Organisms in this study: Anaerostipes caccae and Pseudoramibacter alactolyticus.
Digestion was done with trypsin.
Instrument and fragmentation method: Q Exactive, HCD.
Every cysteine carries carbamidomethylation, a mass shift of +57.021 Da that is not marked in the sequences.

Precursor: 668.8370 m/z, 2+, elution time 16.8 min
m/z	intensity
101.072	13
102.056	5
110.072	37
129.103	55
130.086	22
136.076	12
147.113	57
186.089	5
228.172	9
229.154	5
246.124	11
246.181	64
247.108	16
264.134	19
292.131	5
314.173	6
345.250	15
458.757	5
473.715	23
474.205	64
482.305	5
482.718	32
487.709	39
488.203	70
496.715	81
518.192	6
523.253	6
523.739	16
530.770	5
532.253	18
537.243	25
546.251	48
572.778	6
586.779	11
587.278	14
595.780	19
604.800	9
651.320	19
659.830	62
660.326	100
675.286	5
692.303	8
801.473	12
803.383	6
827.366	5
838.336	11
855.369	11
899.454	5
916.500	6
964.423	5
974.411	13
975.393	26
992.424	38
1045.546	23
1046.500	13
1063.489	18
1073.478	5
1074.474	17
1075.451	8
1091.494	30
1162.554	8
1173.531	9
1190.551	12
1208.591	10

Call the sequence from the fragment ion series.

Charge 2+ and m/z 668.8370 put the neutral mass of the precursor at 1335.659 Da.

y series, C-terminal end first, starting from the mass of water plus a proton (19.018):
y1 147.113: +128.095 = K
y2 246.181: +99.068 = V
y3 345.250: +99.069 = V
y4 482.305: +137.055 = H
y6 801.473: +319.168 = a gap that fits R + Y (order open)
y7 916.500: +115.027 = D
y8 1045.546: +129.046 = E
y9 1208.591: +163.045 = Y
How far from the last y ion to MH+? 128.08 = Q

b series from the N-terminal end, starting value H+ (1.007):
b2 292.131: +291.124 = a gap that fits Q + Y (order open)
b ion 692.303: +400.172 = an open gap
b ion 855.369: +163.066 = Y
b ion 992.424: +137.055 = H
b ion 1091.494: +99.070 = V
b ion 1190.551: +99.057 = V
From the final b ion to the full peptide (MH+, water subtracted): 128.11 = K

From b 692.303, y 801.473 and the neutral mass: 156.10 = R

The match is QYEDRYHVVK (calculated mass 1335.657 Da).

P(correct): 0.99
Peaks accounted for: 101.072 = a1 | 102.056 = imm. E | 110.072 = imm. H | 129.103 = y1-H2O | 130.086 = y1-NH3 | 136.076 = imm. Y | 147.113 = y1 | 228.172 = y2-H2O | 229.154 = y2-NH3 | 246.181 = y2 | 264.134 = a2 | 292.131 = b2 | 345.250 = y3 | 458.757 = y7^2 | 482.305 = y4 | 487.709 = b7-H2O^2 | 488.203 = b7-NH3^2 | 496.715 = b7^2 | 518.192 = b4-H2O | 537.243 = b8-H2O^2 | 546.251 = b8^2 | 586.779 = b9-H2O^2 | 587.278 = b9-NH3^2 | 595.780 = b9^2 | 604.800 = y9^2 | 659.830 = parent-H2O^2 | 660.326 = parent-NH3^2 | 675.286 = b5-NH3 | 692.303 = b5 | 801.473 = y6 | 827.366 = a6 | 838.336 = b6-NH3 | 855.369 = b6 | 916.500 = y7 | 964.423 = a7 | 974.411 = b7-H2O | 975.393 = b7-NH3 | 992.424 = b7 | 1045.546 = y8 | 1073.478 = b8-H2O | 1074.474 = b8-NH3 | 1091.494 = b8 | 1173.531 = b9-NH3 | 1190.551 = b9 | 1208.591 = y9